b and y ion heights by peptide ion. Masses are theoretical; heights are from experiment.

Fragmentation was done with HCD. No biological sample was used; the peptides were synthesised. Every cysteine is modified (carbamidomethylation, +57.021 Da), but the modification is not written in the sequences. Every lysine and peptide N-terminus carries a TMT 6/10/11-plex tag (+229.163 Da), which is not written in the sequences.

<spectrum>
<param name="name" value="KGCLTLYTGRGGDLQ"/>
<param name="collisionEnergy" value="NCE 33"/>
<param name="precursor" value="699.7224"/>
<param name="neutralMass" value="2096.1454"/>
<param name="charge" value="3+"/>
<MZ>147.0764 260.1605 294.2177 402.7437 459.2858 509.8096 566.3516 587.4281 647.8833 698.4072 702.3529 803.4006 919.5034 966.4639 976.0454 1079.5480 1180.5957</MZ>
<intensity>70 10 20 50 50 100 80 10 40 30 20 30 20 40 10 20 20</intensity>
<ann>"y(1)" "y(2)" "b(1)^2+" "b(3)^2+" "b(4)^2+" "b(5)^2+" "b(6)^2+" "b(1)" "b(7)^2+" "b(8)^2+" "y(7)" "y(8)" "b(13)^2+" "y(9)" "b(14)^2+" "y(10)" "y(11)"</ann>
</spectrum>

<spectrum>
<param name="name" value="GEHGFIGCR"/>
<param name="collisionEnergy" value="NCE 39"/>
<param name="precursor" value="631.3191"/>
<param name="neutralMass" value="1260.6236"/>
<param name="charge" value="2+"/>
<MZ>175.1190 287.1917 305.6609 335.1496 379.1952 392.1711 416.2343 423.7056 435.7372 464.2479 488.2269 505.2551 544.2632 553.2932 610.3146 652.3235 709.3450 757.3831 846.4039 870.4671 927.4886 975.4465</MZ>
<intensity>70 22 100 8 66 24 82 9 13 11 14 14 8 33 67 11 48 70 71 27 22 10</intensity>
<ann>"y(1)" "b(1)" "b(4)^2+" "y(2)" "b(5)^2+" "y(3)" "b(2)" "y(7)^2+" "b(6)^2+" "b(7)^2+" "y(8)^2+" "y(4)" "b(8)^2+" "b(3)" "b(4)" "y(5)" "y(6)" "b(5)" "y(7)" "b(6)" "b(7)" "y(8)"</ann>
</spectrum>

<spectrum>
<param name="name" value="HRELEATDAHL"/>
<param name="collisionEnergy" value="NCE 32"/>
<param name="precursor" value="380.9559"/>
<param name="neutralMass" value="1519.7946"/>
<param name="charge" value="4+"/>
<MZ>132.1019 218.1291 255.8238 262.1688 269.1608 278.6399 298.8380 322.5171 326.6901 340.1979 356.1996 367.2291 383.2321 447.7534 455.2249 483.2719 533.7958 556.2725 591.3093 627.3097 894.4995</MZ>
<intensity>3 4 3 7 28 2 9 1 37 14 1 2 32 100 25 24 2 9 3 2 3</intensity>
<ann>"y(1)" "b(3)^3+" "b(4)^3+" "b(2)^2+" "y(2)" "y(5)^2+" "b(5)^3+" "b(6)^3+" "b(3)^2+" "y(3)" "b(7)^3+" "b(1)" "b(4)^2+" "b(5)^2+" "y(4)" "b(6)^2+" "b(7)^2+" "y(5)" "b(8)^2+" "y(6)" "b(5)"</ann>
</spectrum>